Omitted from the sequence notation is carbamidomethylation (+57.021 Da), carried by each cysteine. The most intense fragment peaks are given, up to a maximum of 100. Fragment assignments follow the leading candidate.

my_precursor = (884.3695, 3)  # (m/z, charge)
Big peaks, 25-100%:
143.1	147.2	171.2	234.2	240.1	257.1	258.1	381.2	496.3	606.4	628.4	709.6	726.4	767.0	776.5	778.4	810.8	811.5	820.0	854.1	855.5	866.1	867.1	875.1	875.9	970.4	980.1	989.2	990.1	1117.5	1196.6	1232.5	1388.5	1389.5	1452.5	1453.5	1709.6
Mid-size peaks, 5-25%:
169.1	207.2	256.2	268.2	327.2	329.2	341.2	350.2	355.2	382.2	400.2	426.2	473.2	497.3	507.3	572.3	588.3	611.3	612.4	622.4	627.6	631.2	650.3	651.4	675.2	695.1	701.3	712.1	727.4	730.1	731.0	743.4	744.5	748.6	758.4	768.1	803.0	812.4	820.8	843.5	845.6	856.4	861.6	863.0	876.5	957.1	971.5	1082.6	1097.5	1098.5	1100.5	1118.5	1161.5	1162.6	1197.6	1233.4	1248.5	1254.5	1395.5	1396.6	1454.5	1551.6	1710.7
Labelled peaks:
147.2 y1+ +K
234.2 y2+ +S
381.2 y3+ +F
496.3 y4+ +D
611.3 y5+ +D
726.4 y6+ +D
970.4 y8+ +DE
1117.5 y9+ +M(ox)
1232.5 y10+ +D
1395.5 y11+ +M(diox)
1452.5 y12+ +G
1551.6 y13+ +V
776.5 y13++
1709.6 y15+ +GT
989.2 y18++ +PAV
171.2 b2+ +GI
258.1 b3+ +S
588.3 b7+
843.5 b10+ +SPA
341.2 b4-H2O+
1082.6 b13-H2O+
143.1 a2+
744.5 a9+
855.5 y15++ or y7+
1100.5 b13+ or y9-NH3+
971.5 y8+ 13C
1118.5 y9+ 13C
1233.4 y10+ 13C
1396.6 y11+ 13C
1453.5 y12+ 13C
1710.7 y15+ 13C
Possible identities:
- GISTSAASPAVGTVGM(diox)DM(ox)DEDDDFSK, probability 0.85
Chemical formula: C106H167N27O48S2
Error: -1.2 ppm
Intensity explained: 38%
Cleavages seen: 18 of 25
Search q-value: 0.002
Observed mass: 2650.087 Da
Order not fixed by the main ion series: G1-I2, T4-A7, P9-A10, G12-T13, D19-E20

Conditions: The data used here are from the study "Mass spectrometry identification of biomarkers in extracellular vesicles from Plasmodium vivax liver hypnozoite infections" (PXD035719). Conditions of this sample: material: plasma extracellular vesicles. Enzyme: trypsin. Data were collected with HCD fragmentation on Orbitrap Fusion Lumos. Fragment m/z values are accurate only to about 0.5.